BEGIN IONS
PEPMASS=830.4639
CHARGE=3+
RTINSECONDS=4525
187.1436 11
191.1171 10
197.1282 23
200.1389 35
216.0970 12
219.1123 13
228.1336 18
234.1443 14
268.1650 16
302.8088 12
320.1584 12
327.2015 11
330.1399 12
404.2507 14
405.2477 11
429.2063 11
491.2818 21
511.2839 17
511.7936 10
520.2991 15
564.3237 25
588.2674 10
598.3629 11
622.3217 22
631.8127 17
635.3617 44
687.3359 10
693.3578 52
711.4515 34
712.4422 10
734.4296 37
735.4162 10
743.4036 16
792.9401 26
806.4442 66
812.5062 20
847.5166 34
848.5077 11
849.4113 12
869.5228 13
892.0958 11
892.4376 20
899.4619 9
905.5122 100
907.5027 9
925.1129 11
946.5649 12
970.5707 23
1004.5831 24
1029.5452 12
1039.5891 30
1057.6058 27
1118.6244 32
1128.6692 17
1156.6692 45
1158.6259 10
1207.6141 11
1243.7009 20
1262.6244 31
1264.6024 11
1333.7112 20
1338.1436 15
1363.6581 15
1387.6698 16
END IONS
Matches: {"RLIQSITGTSVSQNVVIAMSGISK": "99%"}
Modifications: none | Calculated mass: 2488.3683 Da | Precursor mass error: +0.6 ppm | Bond coverage: 17 of 23 | Measured neutral mass: 2488.370 Da
Explained peaks:
y9	905.5122
y8	806.4442
y7	693.3578
b11	1156.6692
b6	711.4515
y11	1118.6244
b10-18	1039.5891
b10	1057.6058
b15^2+	792.9401
y10	1004.5831
b9	970.5707
y6	622.3217
y5	491.2818
b7	812.5062
b12	1243.7009
y13	1333.7112
a11	1128.6692
b14^2+	743.4036
b10-18^2+	520.2991
y2	234.1443
y4	404.2507
b8	869.5228
QS internal	216.0970
SQN internal	330.1399
b5	598.3629
VSQN internal	429.2063
y23-17^2+	1158.6259

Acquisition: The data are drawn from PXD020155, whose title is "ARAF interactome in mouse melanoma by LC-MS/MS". The sample was prepared from Mus musculus. For digestion, trypsin was used. Spectra were acquired by HCD fragmentation; the instrument was Q Exactive HF-X.